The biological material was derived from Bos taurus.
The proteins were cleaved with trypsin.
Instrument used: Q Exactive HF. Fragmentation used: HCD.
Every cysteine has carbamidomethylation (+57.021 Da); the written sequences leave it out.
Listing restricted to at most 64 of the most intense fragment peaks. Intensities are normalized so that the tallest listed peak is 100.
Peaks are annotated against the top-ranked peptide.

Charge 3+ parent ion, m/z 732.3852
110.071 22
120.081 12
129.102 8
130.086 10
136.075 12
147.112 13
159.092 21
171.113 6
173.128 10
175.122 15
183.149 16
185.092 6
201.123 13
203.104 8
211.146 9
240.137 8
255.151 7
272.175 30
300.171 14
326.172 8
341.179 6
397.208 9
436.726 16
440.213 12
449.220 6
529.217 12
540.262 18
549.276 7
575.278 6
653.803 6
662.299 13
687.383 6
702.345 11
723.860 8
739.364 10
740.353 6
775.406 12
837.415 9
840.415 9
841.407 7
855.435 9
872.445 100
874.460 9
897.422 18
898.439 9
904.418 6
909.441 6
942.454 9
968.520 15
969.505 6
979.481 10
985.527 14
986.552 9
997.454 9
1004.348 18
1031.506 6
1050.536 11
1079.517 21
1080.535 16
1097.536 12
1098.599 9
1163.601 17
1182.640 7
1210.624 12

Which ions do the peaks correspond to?
175.122 (y1) | 575.278 (y5) | 662.299 (y6) | 775.406 (y7) | 872.445 (y8) | 436.726 (y8 2+) | 985.527 (y9) | 1098.599 (y10) | 529.217 (b4) | 739.364 (b6) | 840.415 (b7) | 897.422 (b8) | 449.220 (b8 2+) | 1097.536 (b10) | 549.276 (b10 2+) | 1210.624 (b11) | 300.171 (y3-NH3) | 855.435 (y8-NH3) | 968.520 (y9-NH3) | 440.213 (b8-H2O 2+) | 1079.517 (b10-H2O) | 1080.535 (b10-NH3) | 540.262 (b10-H2O 2+) | 171.113 (internal GL) | 173.128 (internal LS-CO) | 201.123 (internal LS) | 326.172 (internal DPL)

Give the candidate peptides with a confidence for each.
CRPDPLTGLSLLPLSEEAAR (99%)

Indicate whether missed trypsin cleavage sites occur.
It has none.

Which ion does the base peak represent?
The peak at m/z 872.445 is the ion y8, which here means the last 8 residues (PLSEEAAR), charge 1+.

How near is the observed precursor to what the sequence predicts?
Calc. m/z 732.3878, error -3.6 ppm.

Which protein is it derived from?
Plectin (PLEC, A0A3Q1MRS3), residues 3364 to 3383.